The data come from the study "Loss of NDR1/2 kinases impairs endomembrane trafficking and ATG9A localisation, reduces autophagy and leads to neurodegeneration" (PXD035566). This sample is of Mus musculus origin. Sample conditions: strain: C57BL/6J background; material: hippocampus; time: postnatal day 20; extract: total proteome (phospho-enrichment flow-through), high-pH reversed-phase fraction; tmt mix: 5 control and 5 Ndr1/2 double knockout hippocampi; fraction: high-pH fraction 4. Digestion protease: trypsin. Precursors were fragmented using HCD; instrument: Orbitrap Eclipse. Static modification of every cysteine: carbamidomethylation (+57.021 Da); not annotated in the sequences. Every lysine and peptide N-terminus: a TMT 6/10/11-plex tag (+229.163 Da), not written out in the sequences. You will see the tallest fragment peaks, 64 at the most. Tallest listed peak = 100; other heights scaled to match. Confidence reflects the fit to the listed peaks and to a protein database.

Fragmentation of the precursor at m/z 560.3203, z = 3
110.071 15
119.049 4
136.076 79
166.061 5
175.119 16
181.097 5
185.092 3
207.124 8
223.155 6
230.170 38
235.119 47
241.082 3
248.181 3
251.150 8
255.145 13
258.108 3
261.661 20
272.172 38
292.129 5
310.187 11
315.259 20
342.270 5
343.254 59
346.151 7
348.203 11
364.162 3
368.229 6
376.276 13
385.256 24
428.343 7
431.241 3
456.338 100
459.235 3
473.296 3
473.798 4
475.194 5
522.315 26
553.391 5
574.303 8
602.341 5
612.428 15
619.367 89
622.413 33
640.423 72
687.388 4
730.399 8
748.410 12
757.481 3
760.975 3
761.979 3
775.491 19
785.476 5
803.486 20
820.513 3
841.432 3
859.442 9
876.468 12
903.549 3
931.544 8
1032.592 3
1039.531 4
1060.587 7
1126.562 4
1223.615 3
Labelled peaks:
175.119: y1
272.172: y2
385.256: y3
522.315: y4
261.661: y4^2
619.367: y5
310.187: y5^2
748.410: y6
876.468: y7
1039.531: y8
1126.562: y9
1223.615: y10
343.254: b1
456.338: b2
553.391: b3
640.423: b4
803.486: b5
931.544: b6
1060.587: b7
255.145: y2-NH3
368.229: y3-NH3
602.341: y5-NH3
730.399: y6-H2O
859.442: y7-NH3
622.413: b4-H2O
785.476: b5-H2O
315.259: a1
428.343: a2
612.428: a4
775.491: a5
903.549: a6
1032.592: a7
185.092: int PS
207.124: int PH-CO
223.155: int HL-CO
235.119: int PH
251.150: int HL
258.108: int QE
292.129: int YQ
346.151: int EPH-H2O
348.203: int PHL
364.162: int EPH
110.071: imm H
136.076: imm Y
230.170: tag ion
Interpretation: ILPSYQEPHLPR (99%)
PTMs: only the fixed ones
Molecular formula: C75[13C]4H124N19[15N]O20
Mass error: -0.9 ppm
Share of listed intensity explained: 92%
Backbone bonds with an ion: 11 of 11
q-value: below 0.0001
Organism: Mus musculus
Residues the ladder does not order: none